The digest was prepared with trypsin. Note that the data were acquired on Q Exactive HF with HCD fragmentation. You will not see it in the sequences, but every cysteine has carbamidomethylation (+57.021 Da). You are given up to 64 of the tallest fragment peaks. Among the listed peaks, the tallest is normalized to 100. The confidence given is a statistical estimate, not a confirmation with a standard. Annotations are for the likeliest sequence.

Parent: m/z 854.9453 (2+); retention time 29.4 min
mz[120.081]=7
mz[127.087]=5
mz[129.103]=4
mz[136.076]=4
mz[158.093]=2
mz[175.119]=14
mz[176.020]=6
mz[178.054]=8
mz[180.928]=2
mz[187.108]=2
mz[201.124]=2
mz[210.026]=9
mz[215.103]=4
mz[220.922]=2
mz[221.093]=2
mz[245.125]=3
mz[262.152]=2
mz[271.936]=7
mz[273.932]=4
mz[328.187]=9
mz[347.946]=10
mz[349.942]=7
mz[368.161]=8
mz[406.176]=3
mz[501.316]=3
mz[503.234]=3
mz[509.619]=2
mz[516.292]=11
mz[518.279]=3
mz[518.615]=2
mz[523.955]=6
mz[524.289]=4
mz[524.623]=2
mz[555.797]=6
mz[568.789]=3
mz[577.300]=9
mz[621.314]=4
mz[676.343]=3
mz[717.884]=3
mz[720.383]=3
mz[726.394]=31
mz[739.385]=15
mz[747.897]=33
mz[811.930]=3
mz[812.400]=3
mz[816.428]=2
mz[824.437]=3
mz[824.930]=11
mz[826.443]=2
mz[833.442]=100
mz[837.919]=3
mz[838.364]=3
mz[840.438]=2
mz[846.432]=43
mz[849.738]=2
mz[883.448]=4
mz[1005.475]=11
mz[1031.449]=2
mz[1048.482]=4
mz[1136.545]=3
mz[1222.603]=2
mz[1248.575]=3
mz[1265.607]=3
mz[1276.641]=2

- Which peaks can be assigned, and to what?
  175.119,y1
262.152,y2
621.314,y5
720.383,y6
883.448,y7
577.300,y9²⁺
747.897,y12²⁺
215.103,b2
328.187,b3
826.443,b7
1276.641,b11
158.093,y1-NH3
245.125,y2-NH3
568.789,y9-NH3²⁺
1265.607,y10-NH3
739.385,y12-NH3²⁺
187.108,a2
846.432,precursor-NH3²⁺
136.076,imm Y

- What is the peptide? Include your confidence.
  - VDLVENRYVGMK[Carbamyl]SR - 0.90

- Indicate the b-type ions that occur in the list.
  b2, b3, b7 and b11.

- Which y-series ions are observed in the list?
  y1, y2, y5, y6, y7, y9 and y12.

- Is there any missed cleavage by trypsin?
  1 missed: after R7.

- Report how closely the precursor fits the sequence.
  The mass error is +2.0 ppm, as the calculated m/z is 854.9436.